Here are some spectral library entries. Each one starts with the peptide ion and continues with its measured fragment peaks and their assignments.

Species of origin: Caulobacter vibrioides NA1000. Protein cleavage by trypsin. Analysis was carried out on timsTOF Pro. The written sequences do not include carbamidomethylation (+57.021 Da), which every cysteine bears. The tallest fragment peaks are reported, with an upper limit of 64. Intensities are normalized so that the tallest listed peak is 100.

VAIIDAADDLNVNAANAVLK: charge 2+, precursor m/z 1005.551
256.2021	7	a3
284.1895	12	?
285.1967	6	?
339.1667	10	?
342.2011	11	int(IID)
369.2864	14	a4
381.2135	7	?
397.2769	11	b4
399.2141	11	?
413.2371	14	int(AIID)
430.2899	5	?
430.3030	8	y4
442.2627	8	?
470.2554	7	?
488.1621	7	?
494.2934	12	b5-H2O
514.3020	7	?
515.2792	5	?
517.2473	8	?
541.2935	19	?
544.3373	17	y5
555.3145	27	y11-NH3++
580.3698	11	?
583.2306	8	?
583.3365	15	b6
615.3823	7	y6
622.7629	6	?
639.0381	10	?
644.3490	5	?
651.3984	7	?
654.3770	10	b7
654.4492	8	?
655.3934	6	?
678.5020	5	?
680.7229	6	?
686.4171	22	y7
730.3726	6	?
738.7241	7	?
770.4041	14	?
790.3871	5	?
795.3765	6	?
797.3472	6	?
800.4577	16	y8
816.3416	7	?
844.9371	11	?
846.9037	7	?
855.9414	6	?
864.9479	10	?
870.5314	11	?
875.8376	9	?
884.4322	11	b9
899.5341	7	y9
912.4898	8	?
925.4120	6	?
1013.5999	5	?
1014.6147	6	?
1023.5445	7	?
1046.0513	7	?
1091.0249	7	?
1127.6471	7	?
1241.6798	7	y12
1613.7902	6	y16
1993.0425	36	?
2011.0895	100	?
Conf.: secure

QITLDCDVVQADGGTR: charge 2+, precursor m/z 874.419
242.1557	5	?
326.1651	9	b3-NH3
334.1850	8	?
343.1948	8	b3
372.2147	4	?
390.2079	32	y4
390.2260	6	?
391.0917	8	int(DCD)
400.2145	5	?
402.2667	5	?
443.2456	5	int(ITLD)
455.2629	9	?
472.1804	6	?
490.1564	7	int(DCDV)
505.2310	24	y5
553.3177	5	?
554.2676	10	?
564.1536	5	?
571.3094	14	b5
576.2747	21	y6
606.2298	5	?
615.3128	5	?
639.2743	6	?
686.3228	5	y7-H2O
687.3097	6	y7-NH3
703.3206	5	y13++
704.3283	88	y7
714.3225	4	b6-NH3
718.2907	5	?
727.2477	4	?
729.3759	5	?
754.3433	17	?
768.3614	7	?
784.3911	29	?
803.3825	25	?
803.3991	28	y8
810.8944	8	?
828.3569	5	b7-H2O
829.3143	5	?
829.3343	6	b7-NH3
846.3690	5	b7
877.4413	18	?
877.4794	12	?
885.4502	7	y9-NH3
928.4017	23	b8-NH3
929.3838	11	?
952.4908	7	?
954.8730	5	?
990.0501	5	?
998.5219	14	?
1015.5012	15	?
1027.4769	5	b9-NH3
1099.4464	5	?
1107.5477	15	?
1110.5635	8	?
1126.5786	6	?
1172.5460	4	b10
1177.5134	8	y11
1188.5294	5	?
1292.5619	22	y12
1506.7039	19	y14
1507.6823	4	?
1729.8167	100	?
1748.8219	96	?
Conf.: secure

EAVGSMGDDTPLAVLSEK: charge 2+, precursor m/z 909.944
264.0964	4	?
274.0915	6	?
300.1557	11	b3
353.1067	4	?
363.1861	6	y3
373.1164	4	?
415.1934	4	?
426.2035	5	b5-H2O
444.2077	9	b5
476.2754	11	y4
499.2981	5	?
502.2747	5	?
505.2744	4	?
515.1965	4	?
532.2460	4	?
543.2104	5	?
543.2399	6	?
554.3127	5	?
558.2380	10	?
563.1724	5	?
571.2883	4	?
576.3408	5	?
588.2625	4	?
630.2738	5	?
632.2670	4	b7
646.3795	5	y6
679.2074	6	?
679.6326	4	?
688.8385	8	?
694.6294	5	?
706.3179	5	?
730.2827	4	?
731.3185	4	?
746.2707	5	?
747.2919	4	b8
751.8701	5	y15-NH3++
756.3316	6	?
761.8636	7	?
787.8026	5	?
792.4094	5	?
802.3809	4	?
809.3484	6	?
845.9454	4	?
857.5126	4	?
890.4205	4	?
891.9332	5	?
900.9365	6	p-H2O++
900.9650	5	?
901.4420	8	p-NH3++
936.4469	5	?
938.3573	4	?
957.5820	7	?
958.5512	4	?
1057.3950	6	?
1073.5734	7	?
1175.4906	5	?
1244.6255	5	y12
1244.6689	4	?
1375.6007	5	?
1377.6454	4	?
1522.7476	5	?
1618.8104	18	y16
1818.8718	100	p
1820.9274	12	?
Conf.: secure

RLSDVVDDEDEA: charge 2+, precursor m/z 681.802
213.0470	3	?
231.0649	5	?
245.0736	13	?
245.0820	3	?
246.1590	3	?
304.1596	3	?
314.1183	3	?
316.1100	4	y3-H2O
332.1028	3	?
334.1180	3	?
338.0973	5	?
342.0894	4	int(DDE-H2O)
360.1033	13	int(DDE)
363.1294	3	?
457.1186	5	?
459.1663	4	?
463.1618	6	y4
471.1143	3	?
472.2513	23	b4
474.1851	3	?
475.1278	19	int(DDED)
488.2181	3	?
489.1447	4	int(DEDE)
502.2570	4	?
529.2023	5	?
539.1780	3	?
543.3260	4	a5
560.1783	7	y5-H2O
568.1469	3	?
571.3170	62	b5
572.7527	6	?
572.7642	4	b10++
573.2583	9	?
574.1816	8	?
574.2001	6	?
579.7444	3	?
604.1683	13	?
604.1878	3	?
614.7748	4	?
621.1281	4	?
623.2897	8	?
633.6894	3	?
637.2740	3	b11++
637.7804	5	?
643.3955	6	?
670.3861	100	b6
670.4180	11	?
672.8242	4	?
693.2198	15	y6
713.4432	3	?
785.4143	49	b7
793.2872	4	?
883.4354	3	?
900.4391	15	b8
900.4504	18	?
1029.4839	59	b9
1031.4728	7	?
1031.5133	5	?
1108.4537	3	?
1115.4448	7	?
1126.5089	3	b10-H2O
1144.5094	65	b10
1326.5696	16	?
1361.5680	12	?
Conf.: secure